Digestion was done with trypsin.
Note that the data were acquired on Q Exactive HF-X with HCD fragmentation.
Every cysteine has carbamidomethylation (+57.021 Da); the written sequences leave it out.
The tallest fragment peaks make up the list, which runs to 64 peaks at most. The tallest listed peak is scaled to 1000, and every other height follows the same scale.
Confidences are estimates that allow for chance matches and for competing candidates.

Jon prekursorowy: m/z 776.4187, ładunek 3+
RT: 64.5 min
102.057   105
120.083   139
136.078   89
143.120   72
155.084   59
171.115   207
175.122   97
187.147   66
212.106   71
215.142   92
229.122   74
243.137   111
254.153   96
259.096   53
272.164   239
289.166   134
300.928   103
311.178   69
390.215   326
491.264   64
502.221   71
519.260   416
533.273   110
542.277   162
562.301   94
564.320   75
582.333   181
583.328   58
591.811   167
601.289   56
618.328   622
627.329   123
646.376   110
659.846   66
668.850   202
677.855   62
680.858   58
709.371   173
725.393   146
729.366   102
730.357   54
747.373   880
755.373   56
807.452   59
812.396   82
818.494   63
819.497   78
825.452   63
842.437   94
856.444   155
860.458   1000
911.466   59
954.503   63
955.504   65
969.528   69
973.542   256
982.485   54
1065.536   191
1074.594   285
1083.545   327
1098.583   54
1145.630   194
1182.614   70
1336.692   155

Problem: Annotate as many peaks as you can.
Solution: 102.057 immonium E; 143.120 a2; 171.115 b2; 175.122 y1; 187.147 internal-TL-CO; 212.106 internal-PN; 215.142 internal-TL; 229.122 internal-VE; 243.137 internal-LE; 254.153 b3-H2O; 259.096 internal-EE; 272.164 b3; 289.166 y2; 311.178 internal-PNV; 390.215 y3; 519.260 y4; 564.320 b6-H2O; 582.333 b6; 618.328 y5; 729.366 y6-H2O; 747.373 y6; 807.452 b9-H2O; 825.452 b9; 860.458 y7; 954.503 b10; 955.504 b10+i; 973.542 y8; 1065.536 b11-H2O; 1074.594 y9; 1083.545 b11; 1145.630 y10; 1182.614 b12; 1336.692 b14-H2O

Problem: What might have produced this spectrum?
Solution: VATPNVGSVEEVATLLEVETNR (high)

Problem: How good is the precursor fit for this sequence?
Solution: The calculated m/z is 776.4078, so the error is +14.0 ppm.

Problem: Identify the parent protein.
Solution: Proline--tRNA ligase (proS, A0A7Z8G4K5, Carnobacterium divergens), residues 255 to 276.